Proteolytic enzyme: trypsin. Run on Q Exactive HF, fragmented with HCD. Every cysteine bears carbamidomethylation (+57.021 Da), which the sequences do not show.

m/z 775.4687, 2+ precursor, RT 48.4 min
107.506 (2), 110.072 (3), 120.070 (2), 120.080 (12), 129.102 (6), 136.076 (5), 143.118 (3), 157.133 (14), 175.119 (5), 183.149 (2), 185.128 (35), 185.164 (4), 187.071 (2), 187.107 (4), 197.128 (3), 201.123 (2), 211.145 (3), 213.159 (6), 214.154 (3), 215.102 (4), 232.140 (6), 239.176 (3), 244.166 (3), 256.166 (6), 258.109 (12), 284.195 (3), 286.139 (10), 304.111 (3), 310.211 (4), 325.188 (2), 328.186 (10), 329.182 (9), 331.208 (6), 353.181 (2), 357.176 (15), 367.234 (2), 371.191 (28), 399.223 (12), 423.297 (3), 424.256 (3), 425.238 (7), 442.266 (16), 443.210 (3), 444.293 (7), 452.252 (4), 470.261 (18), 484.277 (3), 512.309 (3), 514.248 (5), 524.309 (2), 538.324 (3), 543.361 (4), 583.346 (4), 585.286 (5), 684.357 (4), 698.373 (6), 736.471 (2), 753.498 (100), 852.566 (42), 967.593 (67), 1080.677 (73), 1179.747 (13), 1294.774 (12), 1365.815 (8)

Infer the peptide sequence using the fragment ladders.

The precursor m/z of 775.4687 at charge 2+ translates to a neutral mass of 1548.923 Da.

y series, read from the C-terminus, starting from water plus a proton (19.018):
y1 175.119: +156.101 = R
y2 232.140: +57.021 = G
y3 331.208: +99.068 = V
y4 444.293: +113.085 = L/I
y5 543.361: +99.068 = V
y7 753.498: +210.137 = maybe L/I + P; order not shown
y8 852.566: +99.068 = V
y9 967.593: +115.027 = D
y10 1080.677: +113.084 = L/I
y11 1179.747: +99.070 = V
y12 1294.774: +115.027 = D
y13 1365.815: +71.041 = A
End of the y ladder to MH+: 184.12 = maybe A + L/I; order not shown

Take a proton (1.007) as the start and read the b series from the N-terminus:
b2 185.128: +184.121 = maybe A + L/I; order not shown
b3 256.166: +71.038 = A
b4 371.191: +115.025 = D
b5 470.261: +99.070 = V
b6 583.346: +113.085 = L/I
b7 698.373: +115.027 = D

These steps get as far as [184.121]ADVLDV[210.137]VLVGR, leaving the gaps open. I and L are not distinguished.

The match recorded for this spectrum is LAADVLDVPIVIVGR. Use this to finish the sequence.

- LA: calculated 184.121, observed 184.121
- PI: calculated 210.137, observed 210.137
Whole peptide: calculated 1548.924 Da, measured 1548.923.

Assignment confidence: 99%
Fragment assignments: a2 = 157.133; y1 = 175.119; internal-PI-CO = 183.149; b2 = 185.128; internal-VL-CO = 185.164; internal-AD = 187.071; internal-DV-CO = 187.107; internal-VP = 197.128; internal-PI = 211.145; internal-VL = 213.159; internal-DV = 215.102; y2 = 232.140; b3 = 256.166; internal-AAD = 258.109; internal-ADV = 286.139; internal-VPI = 310.211; internal-DVL = 328.186; y3 = 331.208; b4-H2O = 353.181; internal-AADV = 357.176; b4 = 371.191; internal-ADVL = 399.223; internal-PIVI = 423.297; internal-LDVP = 425.238; a5 = 442.266; internal-DVLD = 443.210; y4 = 444.293; b5-H2O = 452.252; b5 = 470.261; y5 = 543.361; b6 = 583.346; b7 = 698.373; y7-NH3 = 736.471; y7 = 753.498; y8 = 852.566; y9 = 967.593; y10 = 1080.677; y11 = 1179.747; y12 = 1294.774; y13 = 1365.815